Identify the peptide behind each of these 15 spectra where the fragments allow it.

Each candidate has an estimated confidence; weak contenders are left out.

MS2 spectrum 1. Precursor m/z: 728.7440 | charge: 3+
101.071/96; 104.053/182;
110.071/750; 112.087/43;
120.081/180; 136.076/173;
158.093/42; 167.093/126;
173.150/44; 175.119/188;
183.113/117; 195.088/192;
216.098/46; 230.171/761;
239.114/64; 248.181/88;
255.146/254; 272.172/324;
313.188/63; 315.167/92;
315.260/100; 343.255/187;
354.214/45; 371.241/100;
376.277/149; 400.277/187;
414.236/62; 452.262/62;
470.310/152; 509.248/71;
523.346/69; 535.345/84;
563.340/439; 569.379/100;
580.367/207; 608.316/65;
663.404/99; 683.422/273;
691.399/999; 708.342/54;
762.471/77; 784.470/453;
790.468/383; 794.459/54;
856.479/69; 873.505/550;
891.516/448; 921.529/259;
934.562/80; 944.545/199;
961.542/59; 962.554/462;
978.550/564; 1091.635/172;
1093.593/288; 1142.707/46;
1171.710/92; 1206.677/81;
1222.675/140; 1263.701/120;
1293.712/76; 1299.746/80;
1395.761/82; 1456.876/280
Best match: [TMT6plex]-IGYQVTAMIGHTNVVVPR
Confidence: 0.99
Matched intensity: 85%; Cleavages seen: 17 of 17; Species: Homo sapiens; Observed mass: 2183.210 Da; Order not shown by the fragments: none
Peak identities:
- 101.07: Q immonium
- 104.05: M immonium
- 110.07: H immonium
- 112.09: R-NH3 immonium
- 136.08: Y immonium
- 158.09: y1-NH3
- 167.09: int GH-CO
- 175.12: y1
- 195.09: int GH
- 216.10: int TN
- 230.17: cleaved tag
- 239.11: int HT
- 255.15: y2-NH3
- 272.17: y2
- 313.19: int NVV
- 315.17: int TNV
- 315.26: a1
- 343.26: b1
- 354.21: y3-NH3
- 371.24: y3
- 400.28: b2
- 414.24: int TNVV
- 452.26: y8-H2O++
- 470.31: y4
- 535.35: a3
- 563.34: b3
- 569.38: y5
- 663.40: a4
- 683.42: y6
- 691.40: b4
- 762.47: a5
- 784.47: y7
- 790.47: b5
- 873.51: b6-H2O
- 891.52: b6
- 921.53: y8
- 934.56: a7
- 944.55: b7-H2O
- 962.55: b7
- 978.55: y9
- 1091.64: y10
- 1093.59: b8
- 1206.68: b9
- 1222.68: y11
- 1263.70: b10
- 1293.71: y12

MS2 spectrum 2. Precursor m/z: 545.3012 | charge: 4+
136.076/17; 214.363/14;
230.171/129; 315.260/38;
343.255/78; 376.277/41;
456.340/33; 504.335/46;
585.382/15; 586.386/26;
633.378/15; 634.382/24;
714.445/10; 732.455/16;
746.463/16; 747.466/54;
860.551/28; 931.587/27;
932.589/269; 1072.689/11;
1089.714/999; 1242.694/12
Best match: [TMT6plex]-TGQYSGIYDC[Carbamidomethyl]AK[TMT6plex]K[TMT6plex]
Confidence: 0.60
Lower-ranked matches: none of these, probability 0.40
Observed mass: 2177.176 Da
Peak identities:
- 136.08: Y immonium
- 230.17: cleaved tag
- 376.28: y1
- 1242.69: y6

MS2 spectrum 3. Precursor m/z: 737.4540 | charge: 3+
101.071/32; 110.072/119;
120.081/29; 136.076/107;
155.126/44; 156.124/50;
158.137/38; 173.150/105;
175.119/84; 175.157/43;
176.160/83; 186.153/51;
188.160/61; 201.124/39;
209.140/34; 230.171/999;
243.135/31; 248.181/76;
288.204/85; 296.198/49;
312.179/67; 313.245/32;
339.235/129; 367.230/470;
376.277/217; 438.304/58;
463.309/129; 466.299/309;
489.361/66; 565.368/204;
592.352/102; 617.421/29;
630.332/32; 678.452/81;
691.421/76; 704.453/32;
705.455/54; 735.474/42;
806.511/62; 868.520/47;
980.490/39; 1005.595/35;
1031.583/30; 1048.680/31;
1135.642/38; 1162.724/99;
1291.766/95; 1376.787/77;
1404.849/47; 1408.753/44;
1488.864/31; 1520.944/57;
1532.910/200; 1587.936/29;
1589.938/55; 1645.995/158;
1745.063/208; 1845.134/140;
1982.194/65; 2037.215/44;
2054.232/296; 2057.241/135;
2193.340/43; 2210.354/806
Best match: [TMT6plex]-HVVLGAIENK[TMT6plex]VESK[TMT6plex]
Confidence: 0.99
Matched intensity: 64%; Cleavages seen: 13 of 13; Species: Homo sapiens; Observed mass: 2209.340 Da; Order not shown by the fragments: none
Peak identities:
- 110.07: H immonium
- 230.17: cleaved tag
- 339.24: a1
- 367.23: b1
- 376.28: y1
- 438.30: a2
- 463.31: y2
- 466.30: b2
- 565.37: b3
- 592.35: y3
- 678.45: b4
- 691.42: y4
- 735.47: b5
- 806.51: b6
- 1048.68: y5
- 1162.72: y6
- 1291.77: y7
- 1404.85: y8
- 1532.91: y10
- 1646.00: y11
- 1745.06: y12
- 2210.35: precursor

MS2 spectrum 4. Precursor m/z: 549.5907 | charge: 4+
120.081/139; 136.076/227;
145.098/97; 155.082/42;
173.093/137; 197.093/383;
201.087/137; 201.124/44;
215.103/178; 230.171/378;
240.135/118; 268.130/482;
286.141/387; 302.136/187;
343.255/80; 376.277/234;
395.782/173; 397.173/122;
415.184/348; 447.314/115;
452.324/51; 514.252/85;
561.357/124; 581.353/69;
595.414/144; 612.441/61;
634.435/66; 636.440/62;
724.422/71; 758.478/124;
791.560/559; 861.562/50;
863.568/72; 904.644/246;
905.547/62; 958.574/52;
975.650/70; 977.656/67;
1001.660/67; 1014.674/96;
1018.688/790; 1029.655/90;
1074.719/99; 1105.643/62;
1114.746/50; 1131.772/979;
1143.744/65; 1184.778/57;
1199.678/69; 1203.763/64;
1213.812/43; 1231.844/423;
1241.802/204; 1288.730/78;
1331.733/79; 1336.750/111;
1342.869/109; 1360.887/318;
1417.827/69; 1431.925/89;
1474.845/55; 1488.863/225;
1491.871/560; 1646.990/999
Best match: [TMT6plex]-VK[TMT6plex]LGSALGGPYLGVHLR
Confidence: 0.90
Matched intensity: 13%; Cleavages seen: 4 of 16; Species: Homo sapiens; Observed mass: 2194.334 Da; Order not shown by the fragments: V1-A6, L7-G8, P10-L12, G13-R17
Peak identities:
- 136.08: Y immonium
- 230.17: cleaved tag
- 581.35: y5
- 1014.67: b6
- 1184.78: b8
- 1241.80: b9
- 1491.87: y15-H2O

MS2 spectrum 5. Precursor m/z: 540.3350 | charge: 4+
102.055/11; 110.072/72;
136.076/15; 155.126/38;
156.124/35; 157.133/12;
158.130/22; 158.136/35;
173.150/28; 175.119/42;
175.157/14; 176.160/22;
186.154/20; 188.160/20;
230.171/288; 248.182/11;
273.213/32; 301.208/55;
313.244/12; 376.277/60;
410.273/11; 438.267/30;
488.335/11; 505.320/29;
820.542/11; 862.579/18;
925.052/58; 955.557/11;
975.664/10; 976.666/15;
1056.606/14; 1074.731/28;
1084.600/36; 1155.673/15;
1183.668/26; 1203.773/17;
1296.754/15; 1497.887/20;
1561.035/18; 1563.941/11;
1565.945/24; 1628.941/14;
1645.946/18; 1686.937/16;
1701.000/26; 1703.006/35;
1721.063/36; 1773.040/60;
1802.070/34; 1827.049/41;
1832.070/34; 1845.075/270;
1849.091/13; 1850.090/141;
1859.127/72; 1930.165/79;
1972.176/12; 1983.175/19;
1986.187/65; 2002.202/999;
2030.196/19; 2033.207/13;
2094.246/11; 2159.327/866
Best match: [TMT6plex]-AHC[Carbamidomethyl]K[TMT6plex]EVIK[TMT6plex]EK[TMT6plex]
Confidence: 0.90
Matched intensity: 20%; Cleavages seen: 9 of 9; Species: Homo sapiens; Observed mass: 2157.311 Da; Order not shown by the fragments: none
Peak identities:
- 102.06: E immonium
- 110.07: H immonium
- 230.17: cleaved tag
- 273.21: a1
- 301.21: b1
- 376.28: y1
- 410.27: a2
- 438.27: b2
- 488.34: y4++
- 505.32: y2
- 862.58: y3
- 955.56: b4
- 975.66: y4
- 1056.61: a5
- 1074.73: y5
- 1084.60: b5
- 1155.67: a6
- 1183.67: b6
- 1203.77: y6
- 1296.75: b7
- 1561.04: y7
- 1721.06: y8

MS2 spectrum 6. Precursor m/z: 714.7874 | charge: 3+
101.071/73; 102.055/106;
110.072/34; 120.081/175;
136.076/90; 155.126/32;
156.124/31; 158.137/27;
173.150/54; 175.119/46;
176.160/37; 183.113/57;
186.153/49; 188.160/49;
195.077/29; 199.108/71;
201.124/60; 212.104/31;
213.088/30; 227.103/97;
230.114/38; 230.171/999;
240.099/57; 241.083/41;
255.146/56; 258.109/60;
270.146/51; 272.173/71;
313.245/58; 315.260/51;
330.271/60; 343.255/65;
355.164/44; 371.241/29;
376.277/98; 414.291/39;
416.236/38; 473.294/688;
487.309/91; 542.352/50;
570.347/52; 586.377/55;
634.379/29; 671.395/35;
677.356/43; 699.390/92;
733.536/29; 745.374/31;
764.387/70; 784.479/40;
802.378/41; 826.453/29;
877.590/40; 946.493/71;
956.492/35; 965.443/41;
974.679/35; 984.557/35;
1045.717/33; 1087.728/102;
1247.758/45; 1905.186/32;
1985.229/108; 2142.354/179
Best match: [TMT6plex]-IAQLEAELALQK[TMT6plex]K[TMT6plex]
Confidence: 0.90
Matched intensity: 35%; Cleavages seen: 9 of 12; Species: Homo sapiens; Observed mass: 2141.340 Da; Order not shown by the fragments: L4-E5, A6-E7, L10-Q11
Peak identities:
- 101.07: Q immonium
- 102.06: E immonium
- 230.17: cleaved tag
- 315.26: a1
- 343.26: b1
- 376.28: y1
- 414.29: b2
- 542.35: b3
- 733.54: y2
- 784.48: b5
- 974.68: y4
- 984.56: b7
- 1045.72: y5
- 2142.35: precursor

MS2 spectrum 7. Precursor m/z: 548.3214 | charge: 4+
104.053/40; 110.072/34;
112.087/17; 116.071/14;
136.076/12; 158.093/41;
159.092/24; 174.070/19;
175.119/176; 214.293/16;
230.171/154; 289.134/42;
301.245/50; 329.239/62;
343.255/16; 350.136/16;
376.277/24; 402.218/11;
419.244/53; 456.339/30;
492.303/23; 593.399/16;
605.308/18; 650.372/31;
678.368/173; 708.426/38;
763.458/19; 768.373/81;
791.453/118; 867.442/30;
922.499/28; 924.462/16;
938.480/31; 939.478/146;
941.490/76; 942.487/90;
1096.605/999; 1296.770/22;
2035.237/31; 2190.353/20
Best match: [TMT6plex]-ILHDWPDDK[TMT6plex]VHK[TMT6plex]
Confidence: 0.90
Matched intensity: 12%; Cleavages seen: 6 of 11; Species: Homo sapiens; Observed mass: 2189.256 Da; Order not shown by the fragments: P6-H11
Peak identities:
- 110.07: H immonium
- 159.09: W immonium
- 230.17: cleaved tag
- 343.26: b1
- 376.28: y1
- 456.34: b2
- 593.40: b3
- 708.43: b4
- 1296.77: y7

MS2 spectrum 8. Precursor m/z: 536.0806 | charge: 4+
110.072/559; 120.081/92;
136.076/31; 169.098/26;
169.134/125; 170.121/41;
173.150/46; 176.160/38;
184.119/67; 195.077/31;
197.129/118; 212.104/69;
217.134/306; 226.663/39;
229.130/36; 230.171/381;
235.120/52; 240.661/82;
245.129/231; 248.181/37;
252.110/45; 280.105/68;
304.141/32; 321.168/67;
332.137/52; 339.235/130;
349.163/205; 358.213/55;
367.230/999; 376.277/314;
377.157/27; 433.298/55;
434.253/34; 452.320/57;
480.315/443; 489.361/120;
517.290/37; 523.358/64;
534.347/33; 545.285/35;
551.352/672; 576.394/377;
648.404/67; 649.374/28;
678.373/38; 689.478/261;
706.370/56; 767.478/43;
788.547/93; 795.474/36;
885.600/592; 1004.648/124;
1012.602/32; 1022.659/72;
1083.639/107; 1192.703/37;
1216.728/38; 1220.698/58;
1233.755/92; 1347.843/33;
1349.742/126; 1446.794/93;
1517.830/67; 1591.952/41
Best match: [TMT6plex]-HLAPFLPNHPVISLK[TMT6plex]
Confidence: 0.99
Matched intensity: 84%; Cleavages seen: 13 of 14; Species: Homo sapiens; Observed mass: 2140.293 Da; Order not shown by the fragments: P7-N8
Peak identities:
- 110.07: H immonium
- 120.08: F immonium
- 169.10: int AP
- 169.13: int PV-CO
- 184.12: b1++
- 197.13: int PV
- 212.10: int PN
- 217.13: int PF-CO
- 230.17: cleaved tag
- 235.12: int HP
- 240.66: b2++
- 245.13: int PF
- 252.11: int NH
- 339.24: a1
- 349.16: int PNH
- 358.21: int PFL
- 367.23: b1
- 376.28: y1
- 452.32: a2
- 480.32: b2
- 489.36: y2
- 523.36: a3
- 545.29: int PNHPV
- 551.35: b3
- 576.39: y3
- 648.40: b4
- 689.48: y4
- 706.37: int PFLPNH
- 767.48: a5
- 788.55: y5
- 795.47: b5
- 885.60: y6
- 1004.65: y7-H2O
- 1022.66: y7
- 1216.73: y9-NH3
- 1233.76: y9

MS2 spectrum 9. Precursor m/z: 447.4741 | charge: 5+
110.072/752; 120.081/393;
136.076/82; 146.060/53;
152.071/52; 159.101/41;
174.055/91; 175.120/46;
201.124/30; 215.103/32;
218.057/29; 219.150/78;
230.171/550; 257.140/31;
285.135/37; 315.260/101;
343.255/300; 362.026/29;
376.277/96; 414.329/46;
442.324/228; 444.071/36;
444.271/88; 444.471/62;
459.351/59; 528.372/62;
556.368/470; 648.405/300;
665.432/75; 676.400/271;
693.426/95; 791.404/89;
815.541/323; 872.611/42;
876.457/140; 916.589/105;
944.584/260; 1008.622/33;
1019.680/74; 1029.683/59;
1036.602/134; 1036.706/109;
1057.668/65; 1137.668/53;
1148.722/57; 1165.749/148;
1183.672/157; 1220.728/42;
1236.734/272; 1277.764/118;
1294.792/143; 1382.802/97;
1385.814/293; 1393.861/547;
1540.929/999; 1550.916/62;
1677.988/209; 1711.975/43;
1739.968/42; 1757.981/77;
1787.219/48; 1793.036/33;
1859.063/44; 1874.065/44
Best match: [TMT6plex]-LVNHFVEEFK[TMT6plex]RK[TMT6plex]
Confidence: 0.99
Matched intensity: 65%; Cleavages seen: 9 of 11; Species: Homo sapiens; Observed mass: 2232.334 Da; Order not shown by the fragments: F9-R11
Peak identities:
- 110.07: H immonium
- 120.08: F immonium
- 230.17: cleaved tag
- 257.14: int HF-CO
- 285.14: int HF
- 315.26: a1
- 343.26: b1
- 376.28: y1
- 414.33: a2
- 442.32: b2
- 444.07: precursor-NH3^5
- 444.27: precursor-NH3^5 M+1
- 444.47: precursor-NH3^5 M+2
- 528.37: a3
- 556.37: b3
- 665.43: a4
- 676.40: b4-NH3
- 693.43: b4
- 872.61: y3-NH3
- 1019.68: y4-NH3
- 1036.71: y4
- 1148.72: y5-NH3
- 1165.75: y5
- 1277.76: y6-NH3
- 1294.79: y6
- 1393.86: y7
- 1540.93: y8
- 1677.99: y9
- 1874.07: y11-NH3

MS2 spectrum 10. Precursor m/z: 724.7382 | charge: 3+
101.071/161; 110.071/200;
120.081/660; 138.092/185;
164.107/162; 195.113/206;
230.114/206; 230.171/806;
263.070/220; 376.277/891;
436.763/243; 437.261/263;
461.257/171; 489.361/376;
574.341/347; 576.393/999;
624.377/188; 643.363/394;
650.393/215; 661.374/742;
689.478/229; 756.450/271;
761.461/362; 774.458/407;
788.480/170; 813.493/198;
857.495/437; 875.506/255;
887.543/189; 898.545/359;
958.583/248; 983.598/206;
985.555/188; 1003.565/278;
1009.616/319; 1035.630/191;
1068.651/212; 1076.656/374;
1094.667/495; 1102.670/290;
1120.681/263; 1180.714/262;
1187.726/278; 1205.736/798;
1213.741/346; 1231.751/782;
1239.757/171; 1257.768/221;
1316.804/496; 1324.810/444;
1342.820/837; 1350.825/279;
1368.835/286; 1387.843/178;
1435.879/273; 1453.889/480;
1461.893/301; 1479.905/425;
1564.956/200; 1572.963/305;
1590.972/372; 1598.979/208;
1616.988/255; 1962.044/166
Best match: [TMT6plex]-SGSLSLTQFADM[Oxidation]ISLK[TMT6plex]
Confidence: 0.99
Matched intensity: 37%; Cleavages seen: 10 of 15; Species: Homo sapiens; Observed mass: 2171.193 Da; Order not shown by the fragments: S1-S3, F9-M12
Peak identities:
- 101.07: Q immonium
- 120.08: F immonium
- 230.17: cleaved tag
- 376.28: y1
- 461.26: b3
- 489.36: y2
- 574.34: b4
- 576.39: y3
- 643.36: b5-H2O
- 661.37: b5
- 689.48: y4
- 756.45: b6-H2O
- 774.46: b6
- 857.50: b7-H2O
- 875.51: b7
- 887.54: y6-CH4SO
- 958.58: y7-CH4SO
- 985.56: b8-H2O
- 1003.57: b8

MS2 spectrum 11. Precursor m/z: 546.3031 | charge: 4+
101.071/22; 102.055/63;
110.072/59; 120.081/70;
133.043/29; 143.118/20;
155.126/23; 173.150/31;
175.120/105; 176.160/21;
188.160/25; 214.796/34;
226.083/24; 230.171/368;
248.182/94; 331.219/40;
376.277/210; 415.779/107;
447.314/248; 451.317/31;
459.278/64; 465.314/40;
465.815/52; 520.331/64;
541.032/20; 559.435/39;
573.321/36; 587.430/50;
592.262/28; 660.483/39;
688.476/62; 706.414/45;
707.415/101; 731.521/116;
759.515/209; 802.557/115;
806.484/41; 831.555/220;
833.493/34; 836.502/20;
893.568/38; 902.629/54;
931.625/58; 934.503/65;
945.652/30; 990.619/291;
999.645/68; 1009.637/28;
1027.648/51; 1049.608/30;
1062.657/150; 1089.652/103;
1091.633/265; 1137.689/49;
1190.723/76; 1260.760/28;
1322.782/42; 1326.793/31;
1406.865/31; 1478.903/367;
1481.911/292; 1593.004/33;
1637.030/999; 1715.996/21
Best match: [TMT6plex]-TQNQENTFPC[Carbamidomethyl]K[TMT6plex]K[TMT6plex]
Confidence: 0.90
Matched intensity: 21%; Cleavages seen: 7 of 11; Species: Homo sapiens; Observed mass: 2181.183 Da; Order not shown by the fragments: Q4-T7, C10-K11
Peak identities:
- 101.07: Q immonium
- 102.06: E immonium
- 120.08: F immonium
- 133.04: C(cam) immonium
- 230.17: cleaved tag
- 331.22: b1
- 376.28: y1
- 459.28: b2
- 573.32: b3
- 893.57: y3
- 990.62: y4
- 1137.69: y5

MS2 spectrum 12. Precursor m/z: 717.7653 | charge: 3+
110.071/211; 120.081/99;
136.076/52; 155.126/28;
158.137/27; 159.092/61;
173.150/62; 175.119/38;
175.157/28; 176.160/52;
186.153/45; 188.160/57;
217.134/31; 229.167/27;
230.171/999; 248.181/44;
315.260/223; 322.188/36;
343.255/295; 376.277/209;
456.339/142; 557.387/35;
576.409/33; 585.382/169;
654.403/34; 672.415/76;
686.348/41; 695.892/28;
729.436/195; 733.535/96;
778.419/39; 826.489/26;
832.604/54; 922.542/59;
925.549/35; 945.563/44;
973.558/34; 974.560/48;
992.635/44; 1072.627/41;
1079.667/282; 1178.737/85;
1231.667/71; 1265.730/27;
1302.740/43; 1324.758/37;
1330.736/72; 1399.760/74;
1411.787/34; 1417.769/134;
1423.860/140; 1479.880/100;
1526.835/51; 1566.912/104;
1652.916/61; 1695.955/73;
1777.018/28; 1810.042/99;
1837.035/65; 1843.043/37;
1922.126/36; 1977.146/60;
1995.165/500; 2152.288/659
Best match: [TMT6plex]-ILESGPFVSC[Carbamidomethyl]VK[TMT6plex]K[TMT6plex]
Confidence: 0.99
Matched intensity: 51%; Cleavages seen: 12 of 12; Species: Bos taurus; Observed mass: 2150.274 Da; Order not shown by the fragments: none
Peak identities:
- 120.08: F immonium
- 230.17: cleaved tag
- 315.26: a1
- 343.26: b1
- 376.28: y1
- 456.34: b2
- 557.39: a3
- 585.38: b3
- 654.40: b4-H2O
- 672.42: b4
- 729.44: b5
- 733.54: y2
- 826.49: b6
- 832.60: y3
- 945.56: a7
- 973.56: b7
- 992.64: y4
- 1072.63: b8
- 1079.67: y5
- 1178.74: y6
- 1479.88: y9
- 1566.91: y10
- 1695.96: y11

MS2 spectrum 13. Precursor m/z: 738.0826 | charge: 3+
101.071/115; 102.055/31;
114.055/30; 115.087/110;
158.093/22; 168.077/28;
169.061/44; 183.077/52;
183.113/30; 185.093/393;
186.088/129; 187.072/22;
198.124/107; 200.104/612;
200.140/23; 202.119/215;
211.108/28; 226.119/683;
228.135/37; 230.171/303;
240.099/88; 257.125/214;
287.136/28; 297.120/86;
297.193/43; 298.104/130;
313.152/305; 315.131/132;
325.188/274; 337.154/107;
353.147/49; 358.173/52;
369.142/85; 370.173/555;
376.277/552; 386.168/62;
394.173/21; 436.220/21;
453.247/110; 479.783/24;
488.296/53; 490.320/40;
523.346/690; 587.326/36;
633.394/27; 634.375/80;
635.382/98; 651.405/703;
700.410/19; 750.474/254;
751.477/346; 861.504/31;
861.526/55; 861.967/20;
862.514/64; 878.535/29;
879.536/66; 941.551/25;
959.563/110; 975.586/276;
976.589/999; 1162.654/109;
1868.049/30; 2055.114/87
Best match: [TMT6plex]-DLEIERPILGQNDNK[TMT6plex]
Confidence: 0.90
Matched intensity: 11%; Cleavages seen: 5 of 14; Species: Homo sapiens; Observed mass: 2211.226 Da; Order not shown by the fragments: L2-E3, E5-D13
Peak identities:
- 101.07: Q immonium
- 102.06: E immonium
- 230.17: cleaved tag
- 376.28: y1
- 490.32: y2
- 587.33: b3
- 700.41: b4
- 861.97: b13++
- 1868.05: y14

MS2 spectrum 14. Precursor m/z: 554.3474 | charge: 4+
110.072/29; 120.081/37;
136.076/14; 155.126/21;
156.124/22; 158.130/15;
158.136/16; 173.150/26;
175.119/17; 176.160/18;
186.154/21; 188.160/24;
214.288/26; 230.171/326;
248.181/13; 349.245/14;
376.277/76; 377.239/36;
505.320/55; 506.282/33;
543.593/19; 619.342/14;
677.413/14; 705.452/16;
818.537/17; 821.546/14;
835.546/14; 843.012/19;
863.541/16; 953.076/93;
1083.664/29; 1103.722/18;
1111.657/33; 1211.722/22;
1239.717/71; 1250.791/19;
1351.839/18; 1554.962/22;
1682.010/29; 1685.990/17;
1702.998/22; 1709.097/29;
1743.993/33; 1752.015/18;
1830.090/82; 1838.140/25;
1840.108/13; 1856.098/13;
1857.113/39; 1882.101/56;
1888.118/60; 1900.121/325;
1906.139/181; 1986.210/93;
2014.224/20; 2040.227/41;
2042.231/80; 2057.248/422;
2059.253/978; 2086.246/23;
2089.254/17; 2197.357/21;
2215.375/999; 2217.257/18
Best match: [TMT6plex]-FEK[TMT6plex]TFQLK[TMT6plex]EK[TMT6plex]
Confidence: 0.90
Matched intensity: 18%; Cleavages seen: 8 of 9; Species: Homo sapiens; Observed mass: 2213.360 Da; Order not shown by the fragments: L7-K8
Peak identities:
- 120.08: F immonium
- 230.17: cleaved tag
- 349.25: a1
- 376.28: y1
- 377.24: b1
- 505.32: y2
- 506.28: b2
- 835.55: a3
- 863.54: b3
- 1083.66: a5
- 1103.72: y5
- 1111.66: b5
- 1211.72: a6
- 1239.72: b6
- 1250.79: y6
- 1351.84: y7
- 1709.10: y8
- 1838.14: y9

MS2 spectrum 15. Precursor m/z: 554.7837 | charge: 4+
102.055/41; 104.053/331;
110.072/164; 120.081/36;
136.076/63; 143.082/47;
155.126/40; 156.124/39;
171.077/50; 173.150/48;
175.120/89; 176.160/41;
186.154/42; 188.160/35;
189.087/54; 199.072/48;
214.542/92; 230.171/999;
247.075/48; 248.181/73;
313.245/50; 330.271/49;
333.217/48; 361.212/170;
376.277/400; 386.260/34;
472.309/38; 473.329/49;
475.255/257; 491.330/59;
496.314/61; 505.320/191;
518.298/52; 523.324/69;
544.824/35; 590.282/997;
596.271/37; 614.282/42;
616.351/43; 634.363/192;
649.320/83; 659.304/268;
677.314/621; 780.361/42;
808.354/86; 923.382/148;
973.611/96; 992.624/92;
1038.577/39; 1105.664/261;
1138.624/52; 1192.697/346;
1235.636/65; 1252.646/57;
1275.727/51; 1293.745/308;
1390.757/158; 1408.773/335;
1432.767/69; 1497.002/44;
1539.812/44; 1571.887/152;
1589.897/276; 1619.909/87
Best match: [TMT6plex]-MNDSMDTSNK[TMT6plex]EEK[TMT6plex]
Confidence: 0.99
Matched intensity: 75%; Cleavages seen: 12 of 12; Species: Homo sapiens; Observed mass: 2215.106 Da; Order not shown by the fragments: none
Peak identities:
- 102.06: E immonium
- 104.05: M immonium
- 171.08: int TS-H2O
- 189.09: int TS
- 230.17: cleaved tag
- 247.08: int MD
- 333.22: a1
- 361.21: b1
- 376.28: y1
- 472.31: int NK[TMT6plex]
- 475.26: b2
- 496.31: y4++
- 505.32: y2
- 544.82: y5-NH3++
- 590.28: b3
- 616.35: y3-H2O
- 634.36: y3
- 649.32: a4
- 659.30: b4-H2O
- 677.31: b4
- 780.36: a5
- 808.35: b5
- 923.38: b6
- 973.61: y4-H2O
- 1105.66: y5
- 1192.70: y6
- 1275.73: y7-H2O
- 1293.75: y7
- 1390.76: y8-H2O
- 1408.77: y8
- 1539.81: y9

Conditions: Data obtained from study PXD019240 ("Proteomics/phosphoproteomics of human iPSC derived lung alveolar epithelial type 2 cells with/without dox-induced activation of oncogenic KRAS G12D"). Taxon: Homo sapiens. Proteins were digested with trypsin. The data come from Q Exactive HF-X. Charge deconvolution was applied to those fragments whose charge was readable.